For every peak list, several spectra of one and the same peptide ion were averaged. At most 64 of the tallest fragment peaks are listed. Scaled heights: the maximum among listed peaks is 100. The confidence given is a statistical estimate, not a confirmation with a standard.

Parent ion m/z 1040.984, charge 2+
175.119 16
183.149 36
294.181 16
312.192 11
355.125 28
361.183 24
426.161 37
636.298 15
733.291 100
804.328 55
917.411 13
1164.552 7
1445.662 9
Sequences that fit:
- E(pyro)QDAPITADQLLAPC(cam)DGER | strong
Mods: cyclisation to pyroglutamate on E1 and carbamidomethylation on C15; Formula: C86H137N25O33S; Protein: Malate synthase A (aceB, P08997); Location: 395-413; Organism: Escherichia coli
Annotated peaks:
175.119 16 y1
183.149 36 unknown
294.181 16 internal-PIT-H2O
312.192 11 internal-PIT
355.125 28 b3
361.183 24 y3
426.161 37 b4
636.298 15 b6
733.291 100 y6
804.328 55 y7
917.411 13 y8
1164.552 7 b11
1445.662 9 y13

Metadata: Source species: Escherichia coli. Precursors were fragmented using HCD.